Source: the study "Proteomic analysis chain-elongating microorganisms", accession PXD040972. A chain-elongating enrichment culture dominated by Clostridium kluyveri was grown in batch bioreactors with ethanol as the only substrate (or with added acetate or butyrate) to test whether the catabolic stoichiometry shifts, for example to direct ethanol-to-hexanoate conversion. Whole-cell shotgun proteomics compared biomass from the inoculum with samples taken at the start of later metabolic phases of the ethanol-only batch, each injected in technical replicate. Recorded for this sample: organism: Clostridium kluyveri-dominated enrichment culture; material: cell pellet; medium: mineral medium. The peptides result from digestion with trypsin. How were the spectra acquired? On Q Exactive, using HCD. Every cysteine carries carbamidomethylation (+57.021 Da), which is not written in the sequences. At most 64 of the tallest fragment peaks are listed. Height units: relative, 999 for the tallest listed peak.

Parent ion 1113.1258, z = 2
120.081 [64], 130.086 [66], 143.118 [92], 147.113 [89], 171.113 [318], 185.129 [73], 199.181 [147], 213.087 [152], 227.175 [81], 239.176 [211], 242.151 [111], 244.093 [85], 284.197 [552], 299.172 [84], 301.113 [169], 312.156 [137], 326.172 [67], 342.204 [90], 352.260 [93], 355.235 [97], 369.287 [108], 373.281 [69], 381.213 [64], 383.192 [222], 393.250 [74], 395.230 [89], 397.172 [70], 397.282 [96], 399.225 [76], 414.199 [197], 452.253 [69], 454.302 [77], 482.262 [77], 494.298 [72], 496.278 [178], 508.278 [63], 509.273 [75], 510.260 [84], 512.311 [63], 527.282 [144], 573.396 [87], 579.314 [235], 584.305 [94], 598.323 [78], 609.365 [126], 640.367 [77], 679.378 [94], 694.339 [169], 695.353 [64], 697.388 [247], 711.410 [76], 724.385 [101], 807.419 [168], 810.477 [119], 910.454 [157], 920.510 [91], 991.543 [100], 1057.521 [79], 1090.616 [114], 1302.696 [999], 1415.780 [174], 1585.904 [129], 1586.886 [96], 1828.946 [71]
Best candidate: VALIDQGLIPDVAILDADFVK
How sure: firm, 99%
Mass error: +0.7 ppm
Observed mass: 2224.237 Da
Fragment annotation: y(1) = 147.11, y(3) = 393.25, y(4) = 508.28, y(5) = 579.31, y(6) = 694.34, y(7) = 807.42, y(8) = 920.51, y(9) = 991.54, y(10) = 1090.62, y(12) = 1302.70, y(13) = 1415.78, b(2) = 171.11, b(3) = 284.20, b(4) = 397.28, b(5) = 512.31, b(6) = 640.37, b(7) = 697.39, b(8) = 810.48, y(1)-NH3 = 130.09, b(5)-H2O = 494.30, b(7)-H2O = 679.38, a(2) = 143.12, a(4) = 369.29, int AL = 185.13, int LI-CO = 199.18, int PD = 213.09, int LI = 227.18, int DQ = 244.09, int QGL = 299.17, int DQG = 301.11, int PDV = 312.16, int IPD = 326.17, int LID = 342.20, int PDVA = 383.19, int DVAI = 399.23, int IDQG = 414.20, int PDVAI = 496.28, int PDVAIL = 609.37, imm(F) = 120.08